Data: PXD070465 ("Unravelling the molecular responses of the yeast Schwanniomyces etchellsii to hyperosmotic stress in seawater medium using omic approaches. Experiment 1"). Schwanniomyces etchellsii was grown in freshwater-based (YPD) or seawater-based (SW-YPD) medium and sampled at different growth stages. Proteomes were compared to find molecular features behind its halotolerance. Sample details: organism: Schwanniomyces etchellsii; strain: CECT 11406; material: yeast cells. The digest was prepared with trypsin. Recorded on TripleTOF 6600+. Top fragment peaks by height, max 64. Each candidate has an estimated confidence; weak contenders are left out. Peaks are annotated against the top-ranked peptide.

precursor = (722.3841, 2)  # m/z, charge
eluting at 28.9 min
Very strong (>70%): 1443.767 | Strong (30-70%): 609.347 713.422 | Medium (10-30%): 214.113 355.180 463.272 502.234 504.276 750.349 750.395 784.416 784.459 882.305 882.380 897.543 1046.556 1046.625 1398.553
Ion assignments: y7 713.422; y8 +A 784.459; y9 +L 897.543; p 1443.767
Top hit: DFFHLAPAAIDVK (0.90)
Modified residues: none | Calculated monoisotopic mass: 1442.7558 Da | Mass error: -1.5 ppm | Explained intensity: 37% | Neutral mass: 1442.754 Da | Order taken from the database: D1-H4, P7-K13